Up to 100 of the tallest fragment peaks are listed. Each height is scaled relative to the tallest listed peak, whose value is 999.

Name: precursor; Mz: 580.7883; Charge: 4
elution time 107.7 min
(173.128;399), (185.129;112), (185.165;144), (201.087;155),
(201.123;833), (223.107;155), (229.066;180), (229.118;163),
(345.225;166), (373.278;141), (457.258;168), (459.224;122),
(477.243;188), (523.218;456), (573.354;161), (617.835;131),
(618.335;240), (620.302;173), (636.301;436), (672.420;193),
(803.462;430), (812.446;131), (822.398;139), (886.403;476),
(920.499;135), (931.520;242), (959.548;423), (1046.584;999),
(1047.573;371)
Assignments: b9++ = 477.243 | y4 = 523.218 | b12++ = 617.835 | y5 = 636.301 | y7-CH4SO = 822.398 | y7 = 886.403
Best hit: ADKAYHIGPPLAAESYLNM[+15.9949]DK
Confidence: probable, 90%
Mods: oxidation on M19; Elemental formula: C103H158N26O33S; Theoretical neutral mass: 2319.1205 Da; Mass error: +1.5 ppm; Bonds covered: 5 of 20; Neutral mass: 2319.124 Da; Residues the ladder does not order: A1-P9, P10-A12, A13-E14, S15-Y16, N18-K21

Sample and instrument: Sample: Caenorhabditis elegans. Conditions of this sample: material: whole animals, neuronal proteins labelled by TurboID; genotype: pkc-1(nj3) loss of function; pan-neuronal TurboID; time: young adult; extract: streptavidin-enriched proteins, total peptides. For digestion, trypsin was used. The peptide ions were fragmented by HCD; the mass spectrometer was Q Exactive HF.